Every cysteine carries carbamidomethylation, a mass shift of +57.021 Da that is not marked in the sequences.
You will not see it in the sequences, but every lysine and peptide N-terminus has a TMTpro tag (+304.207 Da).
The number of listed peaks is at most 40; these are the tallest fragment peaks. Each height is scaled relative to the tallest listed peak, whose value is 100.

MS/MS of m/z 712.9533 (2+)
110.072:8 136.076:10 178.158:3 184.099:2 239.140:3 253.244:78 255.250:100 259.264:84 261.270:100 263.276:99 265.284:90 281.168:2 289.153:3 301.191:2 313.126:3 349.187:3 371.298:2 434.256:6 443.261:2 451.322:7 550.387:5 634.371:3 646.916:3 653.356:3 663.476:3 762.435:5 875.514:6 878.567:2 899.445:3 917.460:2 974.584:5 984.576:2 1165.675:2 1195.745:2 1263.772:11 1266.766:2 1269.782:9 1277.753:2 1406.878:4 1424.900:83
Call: EISQLVK (prob. 90%)
Chemical formula: C52[13C]14H115N11[15N]4O18 | Calculated monoisotopic mass: 1423.8896 Da | Error: +1.7 ppm | Explained intensity: 16% | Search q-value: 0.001 | Measured neutral mass: 1423.892 Da | Order taken from the database: none
Fragment matches:
m/z 434.26: b1
m/z 451.32: y1
m/z 550.39: y2
m/z 634.37: b3
m/z 663.48: y3
m/z 762.44: b4
m/z 875.51: b5
m/z 878.57: y5
m/z 974.58: b6
m/z 1424.90: precursor

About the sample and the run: In terms of species, the sample is from Cricetulus griseus. Recorded for this sample: run type: fraction series; strain: CHO-K1 GS; material: cells; extract: tryptic peptides, high pH reversed-phase fraction; fraction: fraction 3. The peptides result from digestion with trypsin. These spectra were measured on timsTOF Pro.